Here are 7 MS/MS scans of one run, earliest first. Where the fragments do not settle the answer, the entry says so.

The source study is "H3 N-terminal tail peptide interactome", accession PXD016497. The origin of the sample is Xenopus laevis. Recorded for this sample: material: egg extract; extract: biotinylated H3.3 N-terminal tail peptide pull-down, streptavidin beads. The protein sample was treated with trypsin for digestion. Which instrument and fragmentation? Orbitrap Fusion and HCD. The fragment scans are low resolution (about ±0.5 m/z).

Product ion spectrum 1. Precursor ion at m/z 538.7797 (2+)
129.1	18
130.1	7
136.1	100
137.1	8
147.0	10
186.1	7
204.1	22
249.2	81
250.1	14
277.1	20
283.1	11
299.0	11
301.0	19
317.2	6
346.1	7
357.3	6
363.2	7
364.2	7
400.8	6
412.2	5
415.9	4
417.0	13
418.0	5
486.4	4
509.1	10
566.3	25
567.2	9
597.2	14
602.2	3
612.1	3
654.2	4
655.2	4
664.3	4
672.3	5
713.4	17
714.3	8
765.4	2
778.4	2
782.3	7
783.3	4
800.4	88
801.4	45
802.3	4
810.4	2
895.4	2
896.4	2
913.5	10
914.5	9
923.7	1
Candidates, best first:
* YLSFGPHAGK (99%)
Error: -0.2 ppm; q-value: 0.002; Observed mass: 1075.545 Da; Residues whose order the peaks leave open: H7-A8
Explained peaks:
129.1 y1-H2O
147.0 y1
186.1 y2-H2O
204.1 y2
249.2 a2
277.1 b2
346.1 b3-H2O
357.3 y7²⁺
364.2 b3
400.8 y8²⁺
412.2 y4
509.1 y5
566.3 y6
567.2 y6 M+1
713.4 y7
714.3 y7 M+1
782.3 y8-H2O
800.4 y8
801.4 y8 M+1
895.4 y9-H2O
896.4 y9-NH3
913.5 y9

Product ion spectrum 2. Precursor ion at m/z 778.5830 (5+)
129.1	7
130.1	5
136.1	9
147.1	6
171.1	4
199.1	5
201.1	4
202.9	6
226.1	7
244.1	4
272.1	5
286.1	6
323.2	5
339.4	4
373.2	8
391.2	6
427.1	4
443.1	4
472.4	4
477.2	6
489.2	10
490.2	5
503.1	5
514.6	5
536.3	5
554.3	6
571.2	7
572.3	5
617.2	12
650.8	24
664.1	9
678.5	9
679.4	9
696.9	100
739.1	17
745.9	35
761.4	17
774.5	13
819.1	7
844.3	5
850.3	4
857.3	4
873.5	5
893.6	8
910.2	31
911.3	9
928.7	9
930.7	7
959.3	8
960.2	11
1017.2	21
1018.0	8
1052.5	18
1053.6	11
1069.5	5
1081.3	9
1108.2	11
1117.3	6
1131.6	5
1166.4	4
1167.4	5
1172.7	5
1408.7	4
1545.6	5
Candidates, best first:
* TTSTPTPPQSTVGSSEVQAN(deam)GESVHHVTVVVRPDDGSK (80%)
Observed mass: 3887.879 Da
Explained peaks:
129.1 y1-H2O
147.1 y1
202.9 b2
272.1 b3-H2O
373.2 b4-H2O
391.2 b4
503.1 y5-H2O
536.3 y10²⁺
571.2 b6-H2O
678.5 y19³⁺
739.1 y21-H2O³⁺ or y21-NH3³⁺
774.5 y7
873.5 y8
893.6 b9-H2O or b18²⁺
928.7 b19²⁺
1017.2 y19²⁺
1052.5 y20²⁺
1166.4 y22²⁺
1408.7 y13

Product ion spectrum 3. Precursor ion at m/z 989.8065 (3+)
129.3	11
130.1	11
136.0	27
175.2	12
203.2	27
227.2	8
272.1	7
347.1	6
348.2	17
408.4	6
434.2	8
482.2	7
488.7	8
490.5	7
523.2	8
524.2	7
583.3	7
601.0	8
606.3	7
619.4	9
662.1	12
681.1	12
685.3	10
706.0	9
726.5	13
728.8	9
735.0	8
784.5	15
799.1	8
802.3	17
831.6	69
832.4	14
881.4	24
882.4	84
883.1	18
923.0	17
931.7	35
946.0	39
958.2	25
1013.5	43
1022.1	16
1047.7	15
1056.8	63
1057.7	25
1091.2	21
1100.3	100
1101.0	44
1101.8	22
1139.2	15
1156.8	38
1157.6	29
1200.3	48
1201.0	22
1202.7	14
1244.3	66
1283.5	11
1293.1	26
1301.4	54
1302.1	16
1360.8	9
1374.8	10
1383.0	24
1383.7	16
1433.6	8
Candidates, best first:
* TTYDSSLSSYTVPLEKDNTEEFRQR at M+1 (70%)
* TTYDSSLSSYTVPLEKDN(deam)TEEFRQR (25%)
Either deamidation, or the instrument picked a heavier isotope.
Source protein: Ataxin-2-like protein isoform X1 (atxn2l.S, A0A8J1M285); Protein's organism: Xenopus laevis; Observed mass: 2966.398 Da (M+1 peak)
Explained peaks for the leading candidate:
136.0 imm Y
175.2 y1
203.2 b2
348.2 b3-H2O
606.3 y4
662.1 y10²⁺
726.5 y11²⁺
831.6 y13²⁺
881.4 y14²⁺
931.7 y15²⁺
1047.7 y17-H2O²⁺
1056.8 y17²⁺
1091.2 y18-H2O²⁺
1100.3 y18²⁺
1156.8 y19²⁺
1200.3 y20²⁺
1301.4 y22²⁺
1383.0 y23²⁺

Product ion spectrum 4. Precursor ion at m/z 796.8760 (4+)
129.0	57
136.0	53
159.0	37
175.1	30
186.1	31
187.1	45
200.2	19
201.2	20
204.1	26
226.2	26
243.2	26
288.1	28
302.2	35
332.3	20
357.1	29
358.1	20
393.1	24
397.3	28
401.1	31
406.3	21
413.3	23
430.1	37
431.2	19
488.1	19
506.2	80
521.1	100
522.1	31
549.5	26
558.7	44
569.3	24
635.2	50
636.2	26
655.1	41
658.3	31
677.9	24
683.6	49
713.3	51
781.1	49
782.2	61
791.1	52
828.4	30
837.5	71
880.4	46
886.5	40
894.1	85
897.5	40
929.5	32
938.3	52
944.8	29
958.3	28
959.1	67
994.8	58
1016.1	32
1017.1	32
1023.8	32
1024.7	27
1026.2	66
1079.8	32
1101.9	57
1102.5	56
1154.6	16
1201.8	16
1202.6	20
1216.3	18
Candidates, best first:
* M(ox)RLEKEIETYHN(deam)LLEGGQEDFESSGAGK (30%)
* M(ox)RLEKEIETYHNLLEGGQ(deam)EDFESSGAGK (25%)
* M(ox)RLEKEIETYHNLLEGGQEDFESSGAGK at M+1 (20%)
* M(ox)R(cit)LEKEIETYHNLLEGGQEDFESSGAGK (10%)
Source protein: Keratin, type I cytoskeletal 9 (KRT9, P35527); Protein's organism: Homo sapiens; Observed mass: 3183.475 Da
Explained peaks for the leading candidate:
129.0 y1-H2O
136.0 imm Y
186.1 y2-H2O
204.1 y2
332.3 y4
488.1 y6-H2O
506.2 y6
635.2 y7
636.2 y7 M+1
677.9 b17³⁺
782.2 y8
897.5 y9
938.3 y18²⁺
959.1 b15²⁺
1016.1 b17²⁺
1026.2 y10
1079.8 b18²⁺
1154.6 y11
1201.8 b20²⁺

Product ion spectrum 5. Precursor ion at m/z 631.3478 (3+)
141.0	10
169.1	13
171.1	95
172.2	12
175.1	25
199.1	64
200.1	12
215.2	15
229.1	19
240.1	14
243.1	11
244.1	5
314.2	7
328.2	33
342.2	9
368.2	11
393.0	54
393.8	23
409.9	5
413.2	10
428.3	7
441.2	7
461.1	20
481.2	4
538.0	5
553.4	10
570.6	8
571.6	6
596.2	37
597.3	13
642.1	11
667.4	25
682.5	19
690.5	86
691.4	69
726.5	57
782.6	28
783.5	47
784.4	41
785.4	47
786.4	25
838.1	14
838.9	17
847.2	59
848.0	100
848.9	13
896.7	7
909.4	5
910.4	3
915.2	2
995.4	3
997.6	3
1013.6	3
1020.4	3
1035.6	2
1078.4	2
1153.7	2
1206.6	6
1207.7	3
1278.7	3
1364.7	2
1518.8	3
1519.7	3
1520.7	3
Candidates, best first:
* VVEIAPAAQLDPQ(deam)LRDR (50%)
* VVEIAPAAQ(deam)LDPQLRDR (35%)
Too few site-determining ions to place the modification firmly.
Source protein: Pyruvate carboxylase (LOC108715122, A0A1L8GCZ4); Protein's organism: Xenopus laevis; Observed mass: 1891.022 Da
Explained peaks for the leading candidate:
171.1 a2
175.1 y1
199.1 b2
328.2 b3
413.2 a4
428.3 y3-H2O
441.2 b4
461.1 y12³⁺
642.1 y11²⁺
667.4 b13²⁺
690.5 y12²⁺
726.5 y13²⁺
785.4 y6
786.4 y6 M+1
838.9 y15-NH3²⁺ or y15-H2O²⁺
847.2 y15²⁺
995.4 y8-H2O
1013.6 y8

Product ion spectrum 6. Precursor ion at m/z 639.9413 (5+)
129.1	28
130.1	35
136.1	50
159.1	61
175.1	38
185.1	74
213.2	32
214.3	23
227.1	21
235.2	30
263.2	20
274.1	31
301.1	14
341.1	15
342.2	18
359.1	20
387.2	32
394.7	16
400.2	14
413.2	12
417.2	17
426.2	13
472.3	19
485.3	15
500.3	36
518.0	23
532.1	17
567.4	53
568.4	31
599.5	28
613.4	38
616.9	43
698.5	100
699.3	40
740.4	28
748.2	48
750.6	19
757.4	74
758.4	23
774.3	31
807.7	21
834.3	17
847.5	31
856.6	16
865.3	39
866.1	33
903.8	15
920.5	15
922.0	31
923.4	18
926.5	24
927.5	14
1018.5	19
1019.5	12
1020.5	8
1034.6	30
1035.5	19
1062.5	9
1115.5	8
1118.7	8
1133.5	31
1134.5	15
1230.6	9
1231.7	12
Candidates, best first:
* LVEGILHAPENGWGNLVYVVNYPKDNKR at M+1 (90%)
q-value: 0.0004; Observed mass: 3194.670 Da (M+1 peak); Residues whose order the peaks leave open: L1-V2, G4-G12, W13-L16, P23-D25, N26-K27
Explained peaks:
136.1 imm Y
159.1 imm W
175.1 y1
185.1 a2
213.2 b2
342.2 b3
400.2 y3-NH3
417.2 y3
518.0 y8²⁺
567.4 y9²⁺
616.9 y10²⁺
698.5 y11²⁺
740.4 y6-NH3
748.2 y12²⁺
757.4 y6
758.4 y6 M+1
920.5 y7
1034.6 y8
1035.5 y8 M+1
1115.5 y9-H2O
1133.5 y9
1134.5 y9 M+1
1230.6 b12

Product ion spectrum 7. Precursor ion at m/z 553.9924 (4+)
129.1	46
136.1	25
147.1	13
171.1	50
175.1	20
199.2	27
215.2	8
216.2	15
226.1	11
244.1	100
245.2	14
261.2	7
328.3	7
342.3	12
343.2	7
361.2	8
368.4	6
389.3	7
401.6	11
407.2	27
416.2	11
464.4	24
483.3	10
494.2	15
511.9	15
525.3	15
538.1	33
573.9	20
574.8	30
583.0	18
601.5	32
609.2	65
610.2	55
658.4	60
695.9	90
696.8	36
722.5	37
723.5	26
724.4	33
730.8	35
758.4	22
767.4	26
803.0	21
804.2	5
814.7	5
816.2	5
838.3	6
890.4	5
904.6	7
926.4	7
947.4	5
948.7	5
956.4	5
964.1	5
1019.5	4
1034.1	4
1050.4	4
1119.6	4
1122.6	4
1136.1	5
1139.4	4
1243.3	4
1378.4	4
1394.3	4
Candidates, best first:
* SKYDDITPEDIMSAAMYPK with a calcium ion in place of two protons (+37.947 Da) (unlocalised) (90%)
Source protein: Pyruvate carboxylase (LOC108715122, A0A1L8GCZ4); Protein's organism: Xenopus laevis; Observed mass: 2211.940 Da
Explained peaks:
129.1 y1-H2O
136.1 imm Y
147.1 y1
199.2 b2-NH3
216.2 b2
226.1 y2-H2O
244.1 y2
361.2 b3-H2O
389.3 y3-H2O
407.2 y3
494.2 b4
525.3 b9²⁺
538.1 y4
573.9 y10-H2O²⁺
583.0 y10²⁺
601.5 b10²⁺
609.2 b5 or y5
658.4 b11²⁺
695.9 y12²⁺
722.5 b6
758.4 b13-H2O²⁺
767.4 y7
803.0 y14²⁺ or b14²⁺
838.3 b15²⁺
1034.1 b18²⁺